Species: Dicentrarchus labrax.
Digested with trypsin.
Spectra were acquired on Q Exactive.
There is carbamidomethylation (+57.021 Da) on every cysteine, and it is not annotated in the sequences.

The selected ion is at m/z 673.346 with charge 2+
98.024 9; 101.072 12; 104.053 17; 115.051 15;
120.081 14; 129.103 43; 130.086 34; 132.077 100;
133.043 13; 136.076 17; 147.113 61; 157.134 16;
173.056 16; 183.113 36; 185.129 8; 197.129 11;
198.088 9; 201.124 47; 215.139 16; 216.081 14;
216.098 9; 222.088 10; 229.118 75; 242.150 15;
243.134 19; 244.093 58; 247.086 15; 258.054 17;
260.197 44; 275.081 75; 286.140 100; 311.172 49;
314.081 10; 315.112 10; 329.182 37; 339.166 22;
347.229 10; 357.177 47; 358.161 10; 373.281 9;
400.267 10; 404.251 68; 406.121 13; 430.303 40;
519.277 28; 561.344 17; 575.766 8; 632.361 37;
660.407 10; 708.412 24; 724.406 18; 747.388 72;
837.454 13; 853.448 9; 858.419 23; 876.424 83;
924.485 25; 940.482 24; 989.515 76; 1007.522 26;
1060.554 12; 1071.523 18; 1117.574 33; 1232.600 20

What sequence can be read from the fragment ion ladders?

With m/z 673.346 and charge 2+, the precursor has a neutral mass of 1344.677 Da.

Beginning at water plus a proton (19.018), read the y ions from the C-terminus:
y1 147.113: +128.095 = K
y2 260.197: +113.084 = L/I
y3 347.229: +87.032 = S
y4 404.251: +57.022 = G
y5 519.277: +115.026 = tentatively D
y6 632.361: +113.084 = L/I
y7 747.388: +115.027 = D
y8 876.424: +129.036 = E
y9 989.515: +113.091 = L/I
y10 1060.554: +71.039 = A
y11 1117.574: +57.020 = G
y12 1232.600: +115.026 = D
Delta mass, final y ion to intact peptide (MH+): 113.08 = L/I

b ions in order from the N-terminus, measured from a proton (1.007):
b2 229.118: +228.111 = a gap that could be D + L/I, or E + V, or M + P
b3 286.140: +57.022 = G
b4 357.177: +71.037 = A

These singly charged ions give only part of the sequence: LDGALEDL(115.026 Da)GSLK. L stands for leucine or isoleucine, which have the same mass.

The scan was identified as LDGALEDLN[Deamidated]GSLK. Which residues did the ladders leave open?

N[Deamidated] weighs 115.027, for the gap of 115.026.
Peptide mass: 1344.677 Da (calculated).

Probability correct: 99%
Fragment annotation: 286.140: b3 | 876.424: y8 | 989.515: y9 | 229.118: b2 | 747.388: y7 | 404.251: y4 | 147.113: y1 | 244.093: int(DGA) | 201.124: a2 | 357.177: b4 | 260.197: y2 | 129.103: y1-H2O | 632.361: y6 | 329.182: a4 | 130.086: y1-NH3 | 1117.574: y11 | 519.277: y5 | 858.419: y8-H2O | 339.166: b4-H2O | 1232.600: y12 | 243.134: int(LE) | 173.056: int(DG) | 215.139: int(LE-CO) | 157.134: int(AL-CO) | 242.150: int(GAL) | 1060.554: y10 | 358.161: int(LED) | 347.229: y3 | 185.129: int(AL)